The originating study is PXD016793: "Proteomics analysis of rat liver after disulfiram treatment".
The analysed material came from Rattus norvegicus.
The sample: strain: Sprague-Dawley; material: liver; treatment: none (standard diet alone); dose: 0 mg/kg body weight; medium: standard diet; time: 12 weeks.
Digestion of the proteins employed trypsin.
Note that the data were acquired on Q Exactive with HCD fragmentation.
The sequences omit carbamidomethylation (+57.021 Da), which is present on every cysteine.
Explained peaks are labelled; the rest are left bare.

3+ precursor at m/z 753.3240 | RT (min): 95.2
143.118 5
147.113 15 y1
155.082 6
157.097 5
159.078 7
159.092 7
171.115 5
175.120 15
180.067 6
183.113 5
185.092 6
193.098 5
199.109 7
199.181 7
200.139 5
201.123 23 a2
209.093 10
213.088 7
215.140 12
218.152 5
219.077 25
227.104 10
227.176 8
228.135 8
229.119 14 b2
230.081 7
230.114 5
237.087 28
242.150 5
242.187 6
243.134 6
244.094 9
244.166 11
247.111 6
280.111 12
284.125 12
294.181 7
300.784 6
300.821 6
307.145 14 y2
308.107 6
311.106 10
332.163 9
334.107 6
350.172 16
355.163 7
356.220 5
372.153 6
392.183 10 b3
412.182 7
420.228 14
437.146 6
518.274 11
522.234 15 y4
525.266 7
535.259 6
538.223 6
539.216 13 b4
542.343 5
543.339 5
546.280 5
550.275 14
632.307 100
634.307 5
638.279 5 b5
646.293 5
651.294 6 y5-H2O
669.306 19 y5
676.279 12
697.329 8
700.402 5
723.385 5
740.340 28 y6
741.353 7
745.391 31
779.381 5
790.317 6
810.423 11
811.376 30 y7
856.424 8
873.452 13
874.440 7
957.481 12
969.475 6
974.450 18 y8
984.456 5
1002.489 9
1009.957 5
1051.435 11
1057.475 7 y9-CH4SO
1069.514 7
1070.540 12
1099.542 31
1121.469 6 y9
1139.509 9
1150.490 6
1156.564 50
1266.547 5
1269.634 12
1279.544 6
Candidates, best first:
1) DLYM(+15.99)VQDQQM(+15.99)YAAFSQCK (confidence 99%)
Formula: C96H144N24O33S3
Monoisotopic mass: 2256.9490 Da
Error: +0.5 ppm
Matched intensity: 21%
Backbone bonds with an ion: 12 of 17
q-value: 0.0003
Protein match: Dihydropyrimidinase (Dpys, Q63150)
Position in protein: 166-183
Measured neutral mass: 2256.950 Da
Order not fixed by the main ion series: D1-L2, Q6-Q9, S15-Q16